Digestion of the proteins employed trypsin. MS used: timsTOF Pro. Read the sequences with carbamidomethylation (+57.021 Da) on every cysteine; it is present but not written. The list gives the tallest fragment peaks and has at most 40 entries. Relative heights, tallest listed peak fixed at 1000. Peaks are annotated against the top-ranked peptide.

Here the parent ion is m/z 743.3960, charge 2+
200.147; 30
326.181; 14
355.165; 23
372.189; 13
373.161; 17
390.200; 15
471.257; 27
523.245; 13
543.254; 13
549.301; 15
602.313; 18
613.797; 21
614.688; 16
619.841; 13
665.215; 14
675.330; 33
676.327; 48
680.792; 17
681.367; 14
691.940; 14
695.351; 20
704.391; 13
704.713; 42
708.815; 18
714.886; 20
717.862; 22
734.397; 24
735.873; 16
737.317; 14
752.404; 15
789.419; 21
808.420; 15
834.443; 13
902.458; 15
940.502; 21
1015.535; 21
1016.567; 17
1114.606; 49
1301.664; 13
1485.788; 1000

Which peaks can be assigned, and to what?
390.200 [y(4)]; 675.330 [y(7) +EGV]; 902.458 [y(9) +NL]; 1015.535 [y(10) +I]; 1114.606 [y(11) +V]; 714.886 [y(14)^2 +KGE]; 372.189 [b(4)]; 471.257 [b(5) +V]; 940.502 [b(9)]; 549.301 [y(11)-NH3^2]; 355.165 [b(4)-NH3]; 681.367 [b(7)-NH3]; 734.397 [prec-H2O^2]; 1485.788 [prec]

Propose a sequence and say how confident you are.
  GKGEVINLEGVGADK (0.99)

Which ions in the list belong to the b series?
b4, b5 and b9.

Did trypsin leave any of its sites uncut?
Cleavage did not occur after K2; the total is 1.